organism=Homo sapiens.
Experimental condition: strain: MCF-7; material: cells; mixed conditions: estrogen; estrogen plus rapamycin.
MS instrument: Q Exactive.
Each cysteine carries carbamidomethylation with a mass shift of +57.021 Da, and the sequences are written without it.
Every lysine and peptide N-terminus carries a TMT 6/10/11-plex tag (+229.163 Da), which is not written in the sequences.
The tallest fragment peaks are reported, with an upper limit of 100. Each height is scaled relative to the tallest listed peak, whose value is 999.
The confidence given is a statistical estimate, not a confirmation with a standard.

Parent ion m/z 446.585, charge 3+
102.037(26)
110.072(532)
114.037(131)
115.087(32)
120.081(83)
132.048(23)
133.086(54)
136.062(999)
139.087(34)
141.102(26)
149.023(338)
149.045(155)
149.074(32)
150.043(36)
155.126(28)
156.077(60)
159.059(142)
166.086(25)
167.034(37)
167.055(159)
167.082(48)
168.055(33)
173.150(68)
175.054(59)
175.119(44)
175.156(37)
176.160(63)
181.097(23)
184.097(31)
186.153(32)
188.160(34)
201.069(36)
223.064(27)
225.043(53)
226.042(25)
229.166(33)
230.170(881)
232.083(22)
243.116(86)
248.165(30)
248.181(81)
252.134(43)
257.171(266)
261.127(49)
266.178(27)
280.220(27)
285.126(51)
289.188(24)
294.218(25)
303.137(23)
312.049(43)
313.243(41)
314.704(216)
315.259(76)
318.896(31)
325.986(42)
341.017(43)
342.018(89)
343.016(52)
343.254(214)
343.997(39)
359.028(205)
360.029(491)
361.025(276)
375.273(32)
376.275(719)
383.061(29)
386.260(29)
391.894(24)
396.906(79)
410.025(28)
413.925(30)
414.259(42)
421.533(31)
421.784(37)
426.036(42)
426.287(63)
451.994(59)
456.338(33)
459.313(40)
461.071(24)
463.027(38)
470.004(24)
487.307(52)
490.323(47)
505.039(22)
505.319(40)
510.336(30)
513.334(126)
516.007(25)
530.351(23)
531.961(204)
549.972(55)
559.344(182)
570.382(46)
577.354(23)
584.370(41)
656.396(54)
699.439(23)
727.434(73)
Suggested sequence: LFS(ph)PAHK
Probability: 0.99
Molecular formula: C54[13C]8H99N12[15N]2O16P
Calculated mass: 1336.7310 Da
Protein: Endonuclease 8-like 3 (NEIL3, Q8TAT5)
Taxon: Homo sapiens
Neutral mass: 1336.733 Da
Labelled peaks:
y1: 376.275
y2: 513.334
y2(2+): 257.171
y3: 584.370
b1: 343.254
b2: 490.323
b3-H3PO4: 559.344
b4-H3PO4: 656.396
b5-H3PO4: 727.434
a1: 315.259
p-H3PO4(3+): 413.925
imm(H): 110.072
imm(F): 120.081
whole tag: 230.170
p-H3PO4(3+) isotope: 414.259